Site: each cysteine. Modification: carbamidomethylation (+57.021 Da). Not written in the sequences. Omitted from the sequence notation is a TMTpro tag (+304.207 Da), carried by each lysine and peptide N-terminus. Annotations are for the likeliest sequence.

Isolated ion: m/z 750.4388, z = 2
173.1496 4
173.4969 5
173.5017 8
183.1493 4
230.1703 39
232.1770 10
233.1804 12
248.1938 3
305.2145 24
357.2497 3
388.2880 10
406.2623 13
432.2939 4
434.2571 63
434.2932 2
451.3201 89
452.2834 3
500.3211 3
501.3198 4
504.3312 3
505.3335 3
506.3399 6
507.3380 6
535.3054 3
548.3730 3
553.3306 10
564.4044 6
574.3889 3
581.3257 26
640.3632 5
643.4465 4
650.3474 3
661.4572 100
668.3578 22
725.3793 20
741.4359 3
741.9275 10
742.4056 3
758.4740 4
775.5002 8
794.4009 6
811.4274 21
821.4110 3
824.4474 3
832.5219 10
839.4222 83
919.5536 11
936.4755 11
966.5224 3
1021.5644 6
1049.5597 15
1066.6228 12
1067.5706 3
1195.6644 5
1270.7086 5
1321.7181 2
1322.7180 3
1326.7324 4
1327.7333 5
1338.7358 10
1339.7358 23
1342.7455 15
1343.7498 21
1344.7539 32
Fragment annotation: 451.3201 [y1] | 564.4044 [y2] | 661.4572 [y3] | 775.5002 [y4] | 832.5219 [y5] | 919.5536 [y6] | 1066.6228 [y7] | 434.2571 [b1] | 581.3257 [b2] | 668.3578 [b3] | 725.3793 [b4] | 839.4222 [b5] | 936.4755 [b6] | 1049.5597 [b7] | 434.2932 [y1-17] | 643.4465 [y3-18] | 758.4740 [y4-17] | 650.3474 [b3-18] | 821.4110 [b5-18] | 406.2623 [a1] | 553.3306 [a2] | 640.3632 [a3] | 811.4274 [a5] | 1021.5644 [a7] | 741.4359 [prec-18^2] | 741.9275 [prec-17^2] | 305.2145 [tag ion]
Proposed peptide: EFSGNPIK, probability 99%
Molecular formula: C56[13C]14H112N12[15N]4O19
Precursor mass error: -0.7 ppm
Share of listed intensity explained: 68%
Bond coverage: 7 of 7
Order not fixed by the main ion series: none

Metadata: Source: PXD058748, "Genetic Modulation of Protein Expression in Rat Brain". The sample was taken from Rattus norvegicus. Conditions of this sample: material: whole brain. Proteolysis was carried out with trypsin. The instrument in this experiment was Orbitrap Fusion; ions were fragmented by HCD.